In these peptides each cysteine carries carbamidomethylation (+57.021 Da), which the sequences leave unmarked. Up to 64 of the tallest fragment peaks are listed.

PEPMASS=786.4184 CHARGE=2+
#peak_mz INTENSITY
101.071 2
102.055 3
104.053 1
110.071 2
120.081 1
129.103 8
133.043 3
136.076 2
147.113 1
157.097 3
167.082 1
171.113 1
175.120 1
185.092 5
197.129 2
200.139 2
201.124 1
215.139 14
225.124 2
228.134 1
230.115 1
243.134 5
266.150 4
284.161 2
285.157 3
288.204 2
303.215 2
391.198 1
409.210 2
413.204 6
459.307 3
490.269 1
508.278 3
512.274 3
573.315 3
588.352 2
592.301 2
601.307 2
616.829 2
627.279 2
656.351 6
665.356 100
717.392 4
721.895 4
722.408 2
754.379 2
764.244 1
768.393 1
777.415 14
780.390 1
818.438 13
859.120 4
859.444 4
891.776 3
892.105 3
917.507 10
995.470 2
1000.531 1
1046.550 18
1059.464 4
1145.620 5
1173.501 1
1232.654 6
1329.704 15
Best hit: ELPSVEVTEEGVRK, probability 0.99
Molecular formula: C67H114N18O25
Calculated monoisotopic mass: 1570.8203 Da
Share of listed intensity explained: 81%
Cleavages seen: 12 of 13
Identified fragments:
665.356,y12^2
1046.550,y9
1329.704,y12
777.415,precursor-18^2
215.139,a2
818.438,y7
917.507,y8
129.103,y1-18
413.204,internal-PSVE
1232.654,y11
656.351,y12-18^2
1145.620,y10
243.134,b2
185.092,internal-PS
266.150,internal-PSV-18
717.392,y6
721.895,y13^2
512.274,internal-PSVEV
573.315,y10^2
459.307,y4
157.097,internal-GV
102.055,a1
508.278,b5-18
616.829,y11^2
588.352,y5
284.161,internal-PSV
303.215,y2
225.124,b2-18
409.210,b4-18
147.113,y1
167.082,internal-PS-18
201.124,internal-VT

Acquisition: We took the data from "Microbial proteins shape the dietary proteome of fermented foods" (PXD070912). The proteins were cleaved with trypsin. Acquired on Orbitrap Exploris 480 with HCD.